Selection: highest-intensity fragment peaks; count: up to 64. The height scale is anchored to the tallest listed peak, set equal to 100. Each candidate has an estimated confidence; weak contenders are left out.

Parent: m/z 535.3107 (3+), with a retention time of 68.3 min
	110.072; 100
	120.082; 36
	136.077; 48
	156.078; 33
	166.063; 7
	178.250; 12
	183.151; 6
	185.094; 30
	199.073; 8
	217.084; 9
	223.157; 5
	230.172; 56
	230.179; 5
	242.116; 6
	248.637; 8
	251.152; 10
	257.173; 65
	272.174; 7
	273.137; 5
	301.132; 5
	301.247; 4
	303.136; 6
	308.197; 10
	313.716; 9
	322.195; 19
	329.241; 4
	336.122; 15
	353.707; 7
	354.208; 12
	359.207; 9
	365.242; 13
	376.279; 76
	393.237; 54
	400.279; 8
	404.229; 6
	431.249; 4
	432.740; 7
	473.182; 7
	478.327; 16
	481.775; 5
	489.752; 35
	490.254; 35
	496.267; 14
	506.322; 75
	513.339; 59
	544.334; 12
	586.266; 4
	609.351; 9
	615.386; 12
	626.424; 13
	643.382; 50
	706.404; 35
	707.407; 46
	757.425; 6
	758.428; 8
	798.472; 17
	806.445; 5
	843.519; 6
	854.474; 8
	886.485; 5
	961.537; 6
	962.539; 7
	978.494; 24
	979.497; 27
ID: [TMT6plex]-YIHYGDIHK[TMT6plex]
Conf.: near certain
Close rivals: -
Mods: a TMT 6/10/11-plex tag on the N-terminus and a TMT 6/10/11-plex tag on K9 | Precursor mass error: +11.1 ppm | Intensity explained: 68% | Cleavages seen: 7 of 8 | Protein: Restriction modification system DNA specificity domain protein (Dhaf_3951, B8FSH6) | Species: Desulfitobacterium hafniense | Neutral mass: 1602.910 Da | Order not fixed by the main ion series: G5-D6
Fragment ions: y1 (376.279) | y2 (513.339) | y2++ (257.173) | y3 (626.424) | y3++ (313.716) | y5 (798.472) | y6 (961.537) | b1 (393.237) | b2 (506.322) | b3 (643.382) | b3++ (322.195) | b4 (806.445) | b6 (978.494) | b6++ (489.752) | a1 (365.242) | a2 (478.327) | a3 (615.386) | int. IH-CO (223.157) | int. IH (251.152) | int. HY-CO (273.137) | int. HY (301.132) | int. YGD (336.122) | int. HYGD (473.182) | imm(H) (110.072) | imm(Y) (136.077) | cleaved tag (230.172) | b6++ 13C (490.254) | y6 13C (962.539) | b6 13C (979.497)

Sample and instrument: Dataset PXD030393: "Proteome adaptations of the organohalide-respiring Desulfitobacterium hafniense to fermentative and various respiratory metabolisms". The sample material stems from Desulfitobacterium hafniense DCB-2. Recorded for this sample: strain: DCB-2; material: cells; extract: OFF-Gel peptide fraction; fraction: 10. Proteolysis was carried out with trypsin. For these measurements the instrument was Orbitrap Fusion Lumos and fragmentation was done by HCD.